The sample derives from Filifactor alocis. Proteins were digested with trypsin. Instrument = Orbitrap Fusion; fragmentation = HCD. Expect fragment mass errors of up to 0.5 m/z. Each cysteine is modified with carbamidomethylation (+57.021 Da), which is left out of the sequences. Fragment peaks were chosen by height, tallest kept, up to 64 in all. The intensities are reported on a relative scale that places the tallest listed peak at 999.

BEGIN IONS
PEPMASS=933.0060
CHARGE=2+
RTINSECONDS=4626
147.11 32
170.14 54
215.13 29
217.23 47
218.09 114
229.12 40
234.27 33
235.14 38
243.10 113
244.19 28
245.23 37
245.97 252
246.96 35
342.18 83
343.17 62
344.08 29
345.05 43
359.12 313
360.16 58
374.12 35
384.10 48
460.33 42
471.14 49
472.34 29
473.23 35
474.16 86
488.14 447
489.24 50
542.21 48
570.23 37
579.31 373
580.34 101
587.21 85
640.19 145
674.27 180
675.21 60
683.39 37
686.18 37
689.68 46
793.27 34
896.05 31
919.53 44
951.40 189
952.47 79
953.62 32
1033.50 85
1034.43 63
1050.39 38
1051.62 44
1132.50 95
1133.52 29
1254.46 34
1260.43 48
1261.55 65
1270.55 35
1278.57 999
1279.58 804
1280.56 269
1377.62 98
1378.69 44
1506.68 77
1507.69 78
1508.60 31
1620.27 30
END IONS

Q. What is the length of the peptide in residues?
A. Residues: 17.

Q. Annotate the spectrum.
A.
y1: 147.11
a2: 218.09
b2 or y2: 245.97
b3-NH3: 342.18
y3: 345.05
b3: 359.12
b3 iso1: 360.16
b4-NH3: 471.14
b4: 488.14
b4 iso1: 489.24
b5-NH3: 570.23
y5: 579.31
y5 iso1: 580.34
b5: 587.21
y12(2+): 640.19
y6-H2O: 674.27
y7: 793.27
y9: 951.40
y9 iso1: 952.47
y10-NH3: 1033.50
y10-NH3 iso1: 1034.43
y10: 1050.39
y12-NH3: 1261.55
y12: 1278.57
y12 iso1: 1279.58
y13: 1377.62
y13 iso1: 1378.69
y14: 1506.68
y14 iso1: 1507.69

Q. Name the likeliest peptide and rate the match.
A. NMIEVPMVGTTIPHVVK (confidence 99%)

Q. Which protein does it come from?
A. Small ribosomal subunit protein uS5 (rpsE, D6GQ55), residues 72 to 88.

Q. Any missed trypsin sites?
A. Zero.